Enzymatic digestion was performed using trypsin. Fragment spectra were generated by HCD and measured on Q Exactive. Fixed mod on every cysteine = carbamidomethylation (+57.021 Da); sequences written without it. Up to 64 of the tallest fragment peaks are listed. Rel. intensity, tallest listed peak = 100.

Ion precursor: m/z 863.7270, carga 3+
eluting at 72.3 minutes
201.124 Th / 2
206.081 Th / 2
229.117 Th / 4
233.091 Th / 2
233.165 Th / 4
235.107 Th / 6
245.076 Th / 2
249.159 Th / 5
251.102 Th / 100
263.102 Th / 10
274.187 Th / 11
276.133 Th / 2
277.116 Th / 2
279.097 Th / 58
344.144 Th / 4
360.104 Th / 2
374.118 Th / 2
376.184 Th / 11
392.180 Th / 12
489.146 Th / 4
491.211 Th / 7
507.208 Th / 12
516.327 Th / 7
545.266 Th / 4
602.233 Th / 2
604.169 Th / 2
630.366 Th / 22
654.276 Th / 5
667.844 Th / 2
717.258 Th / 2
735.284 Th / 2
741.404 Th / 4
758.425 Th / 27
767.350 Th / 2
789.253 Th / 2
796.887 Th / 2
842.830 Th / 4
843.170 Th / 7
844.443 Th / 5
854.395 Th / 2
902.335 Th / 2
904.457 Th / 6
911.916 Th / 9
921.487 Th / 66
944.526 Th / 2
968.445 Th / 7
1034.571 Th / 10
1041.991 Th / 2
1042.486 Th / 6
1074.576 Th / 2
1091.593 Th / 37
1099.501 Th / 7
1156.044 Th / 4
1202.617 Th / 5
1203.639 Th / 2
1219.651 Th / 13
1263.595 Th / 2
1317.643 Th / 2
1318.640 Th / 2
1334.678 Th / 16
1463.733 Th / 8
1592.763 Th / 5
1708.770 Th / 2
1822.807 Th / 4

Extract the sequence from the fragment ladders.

Since the precursor at m/z 863.7270 has charge 3+, its neutral mass is 2588.159 Da.

y ladder, starting at 19.018 for water plus a proton, read from the C-terminus:
y2 274.187: +255.169 = a gap that could be R + V
y? 516.327: +242.140 = a gap that could be E + L/I, or K + N
y? 630.366: +114.039 = N
y? 758.425: +128.059 = Q
y? 921.487: +163.062 = Y
y? 1034.571: +113.084 = L/I
y? 1091.593: +57.022 = G
y? 1219.651: +128.058 = Q
y? 1334.678: +115.027 = D
y? 1463.733: +129.055 = E
y? 1592.763: +129.030 = E
y? 1822.807: +230.044 = tentatively D + D
MH+ - last y ion: 766.36 = residues not identified by this step

b ladder from the N-terminus, baseline proton = 1.007:
b2 279.097: +278.090 = a gap that could be D + Y, or F + M, or M + M(+15.99)
b3 392.180: +113.083 = L/I
b4 507.208: +115.028 = D
b5 654.276: +147.068 = F

From b 654.276, y 1822.807 and the neutral mass: 113.09 = L/I

Combined: <gap 278.090>LDFL<gap 230.044>EEDQGLYQN<gap 242.140><gap 255.169>. These steps give only the mass of each gap. L stands for leucine or isoleucine, which have the same mass.

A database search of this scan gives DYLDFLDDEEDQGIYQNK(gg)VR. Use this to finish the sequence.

278.090: DY, 278.090 by calculation
230.044: DD, 230.054 by calculation
242.140: K(gg), 242.138 by calculation
255.169: VR, 255.170 by calculation
Calculated mass 2588.167 Da; observed 2588.159 Da.

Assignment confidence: 99%
Fragment ions: 201.12: int LD-CO, 229.12: int LD, 235.11: int DF-CO, 245.08: int DE, 251.10: a2, 263.10: int DF, 274.19: y2, 279.10: b2, 344.14: int LDD, 360.10: int DDE, 374.12: int DEE, 376.18: int LDF, 392.18: b3, 489.15: int DDEE, 491.21: int DFLD, 507.21: b4, 516.33: y3, 630.37: y4, 654.28: b5, 667.84: y10^2+, 741.40: y5-NH3, 758.43: y5, 796.89: y12^2+, 854.40: y13^2+, 904.46: y6-NH3, 911.92: y14^2+, 921.49: y6, 968.45: y15^2+, 1034.57: y7, 1041.99: y16^2+, 1074.58: y8-NH3, 1091.59: y8, 1099.50: y17^2+, 1156.04: y18^2+, 1202.62: y9-NH3, 1219.65: y9, 1317.64: y10-NH3, 1318.64: y10-NH3 M+1, 1334.68: y10, 1463.73: y11, 1592.76: y12, 1822.81: y14